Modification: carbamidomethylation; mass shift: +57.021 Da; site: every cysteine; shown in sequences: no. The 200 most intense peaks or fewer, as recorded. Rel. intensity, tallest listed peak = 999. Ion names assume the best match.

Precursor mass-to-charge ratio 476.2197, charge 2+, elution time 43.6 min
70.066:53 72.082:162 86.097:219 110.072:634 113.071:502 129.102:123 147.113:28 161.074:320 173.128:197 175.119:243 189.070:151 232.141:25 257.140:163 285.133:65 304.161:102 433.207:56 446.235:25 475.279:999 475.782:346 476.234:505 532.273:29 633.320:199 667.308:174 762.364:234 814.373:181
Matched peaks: y1 +R (175.119), y2 +E (304.161), y5 +AEY (667.308), y6 +F (814.373), b2 +HF (285.133), a2 (257.140), imm H (110.072)
Best candidate: HFAEYER (more likely than not)
Measured neutral mass: 950.425 Da
Probably co-isolated: GMETVEER [z=2] - b2 (189.070), y3 (433.207), y4 (532.273), y5 (633.320), y6 (762.364)

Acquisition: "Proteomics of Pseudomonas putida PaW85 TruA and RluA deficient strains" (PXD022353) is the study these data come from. This one is from Pseudomonas putida KT2440. Experimental condition: strain: PaW85 (KT2440 isogenic); material: whole cells; genotype: wild type; medium: M9 glucose + casamino acids; time: mid-log phase. The peptides come from proteins digested with trypsin. Acquired on LTQ Orbitrap XL.